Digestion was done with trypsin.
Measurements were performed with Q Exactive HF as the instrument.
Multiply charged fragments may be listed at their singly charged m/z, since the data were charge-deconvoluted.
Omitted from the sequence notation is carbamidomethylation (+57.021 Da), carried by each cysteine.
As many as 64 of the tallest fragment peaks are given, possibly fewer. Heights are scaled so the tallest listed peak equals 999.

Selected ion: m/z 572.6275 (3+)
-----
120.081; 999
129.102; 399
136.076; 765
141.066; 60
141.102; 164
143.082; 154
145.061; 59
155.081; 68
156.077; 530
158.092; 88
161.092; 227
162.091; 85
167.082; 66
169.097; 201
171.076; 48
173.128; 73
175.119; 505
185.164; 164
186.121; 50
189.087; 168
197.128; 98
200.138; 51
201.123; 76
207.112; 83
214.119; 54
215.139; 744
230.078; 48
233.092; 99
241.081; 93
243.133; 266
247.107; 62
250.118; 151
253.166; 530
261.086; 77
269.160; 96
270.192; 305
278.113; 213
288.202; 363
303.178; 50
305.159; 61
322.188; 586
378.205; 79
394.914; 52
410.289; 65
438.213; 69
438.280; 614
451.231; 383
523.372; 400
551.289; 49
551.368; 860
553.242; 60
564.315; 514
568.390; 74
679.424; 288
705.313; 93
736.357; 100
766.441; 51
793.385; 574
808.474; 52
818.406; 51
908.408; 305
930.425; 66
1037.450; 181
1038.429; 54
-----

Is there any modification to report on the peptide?
Modifications to report: none.

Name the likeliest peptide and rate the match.
IRPAIQEDGGDIEFR [99%]

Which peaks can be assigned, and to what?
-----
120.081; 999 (imm(F))
129.102; 399 (none)
136.076; 765 (none)
141.066; 60 (none)
141.102; 164 (int PA-CO)
143.082; 154 (none)
145.061; 59 (none)
155.081; 68 (none)
156.077; 530 (none)
158.092; 88 (y1-NH3)
161.092; 227 (none)
162.091; 85 (none)
167.082; 66 (none)
169.097; 201 (int PA)
171.076; 48 (none)
173.128; 73 (none)
175.119; 505 (y1)
185.164; 164 (none)
186.121; 50 (none)
189.087; 168 (none)
197.128; 98 (none)
200.138; 51 (none)
201.123; 76 (none)
207.112; 83 (none)
214.119; 54 (none)
215.139; 744 (int IE-CO)
230.078; 48 (int DGG)
233.092; 99 (none)
241.081; 93 (none)
243.133; 266 (int IE)
247.107; 62 (none)
250.118; 151 (none)
253.166; 530 (b2-NH3)
261.086; 77 (none)
269.160; 96 (none)
270.192; 305 (b2)
278.113; 213 (none)
288.202; 363 (none)
303.178; 50 (none)
305.159; 61 (y2-NH3)
322.188; 586 (y2)
378.205; 79 (none)
394.914; 52 (none)
410.289; 65 (a4)
438.213; 69 (none)
438.280; 614 (b4)
451.231; 383 (y3)
523.372; 400 (a5)
551.289; 49 (none)
551.368; 860 (b5)
553.242; 60 (none)
564.315; 514 (y4)
568.390; 74 (none)
679.424; 288 (b6)
705.313; 93 (none)
736.357; 100 (y6)
766.441; 51 (none)
793.385; 574 (y7)
808.474; 52 (b7)
818.406; 51 (none)
908.408; 305 (y8)
930.425; 66 (none)
1037.450; 181 (y9)
1038.429; 54 (none)
-----

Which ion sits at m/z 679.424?
m/z 679.424 corresponds to b6, i.e. the first 6 residues (IRPAIQ), charge 1+.

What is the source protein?
Uncharacterized protein (BJF96_g890, A0A2J8CY53), residues 203 to 217; the same sequence is also encoded elsewhere (other genes: 1).

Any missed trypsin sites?
Zero missed sites.